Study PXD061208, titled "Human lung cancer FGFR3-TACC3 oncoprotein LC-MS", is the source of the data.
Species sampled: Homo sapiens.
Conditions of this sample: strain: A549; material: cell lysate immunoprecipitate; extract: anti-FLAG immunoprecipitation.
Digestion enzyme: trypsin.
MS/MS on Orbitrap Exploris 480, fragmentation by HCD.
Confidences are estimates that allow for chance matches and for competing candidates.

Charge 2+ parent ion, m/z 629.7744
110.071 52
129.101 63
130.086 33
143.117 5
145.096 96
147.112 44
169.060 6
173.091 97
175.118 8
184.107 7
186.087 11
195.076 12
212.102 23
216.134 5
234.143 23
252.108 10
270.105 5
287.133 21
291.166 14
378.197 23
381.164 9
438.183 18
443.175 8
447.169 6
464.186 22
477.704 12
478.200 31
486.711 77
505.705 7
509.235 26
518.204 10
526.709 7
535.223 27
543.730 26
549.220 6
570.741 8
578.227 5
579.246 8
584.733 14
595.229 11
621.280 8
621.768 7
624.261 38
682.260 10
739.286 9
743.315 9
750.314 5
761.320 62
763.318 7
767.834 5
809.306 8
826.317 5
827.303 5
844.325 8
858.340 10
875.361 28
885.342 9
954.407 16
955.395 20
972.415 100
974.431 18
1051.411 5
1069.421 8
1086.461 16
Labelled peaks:
- 110.071: Imm-H
- 129.101: y1-18
- 130.086: y1-17
- 145.096: a2
- 147.112: y1
- 173.091: b2
- 184.107: int NP-28
- 186.087: int AN
- 212.102: int NP
- 216.134: y2-18
- 234.143: y2
- 252.108: int NH
- 270.105: b3-17
- 287.133: b3
- 291.166: y3
- 378.197: y4
- 381.164: y7^2
- 438.183: y8^2
- 464.186: int PNHD
- 477.704: y9-18^2
- 478.200: y9-17^2
- 486.711: y9^2
- 509.235: y5
- 535.223: y10-17^2
- 543.730: y10^2
- 570.741: y11-17^2
- 579.246: y11^2
- 595.229: int PNHDM
- 624.261: y6
- 682.260: int PNHDMS
- 743.315: y7-18
- 750.314: b7
- 761.320: y7
- 858.340: y8-17
- 875.361: y8
- 954.407: y9-18
- 955.395: y9-17
- 972.415: y9
- 1069.421: y10-17
- 1086.461: y10
Call: TANPNHDMSGSK
Probability correct: 0.99
Molecular formula: C49H79N17O20S | Matched intensity: 86% | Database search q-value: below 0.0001 | Taxon: Homo sapiens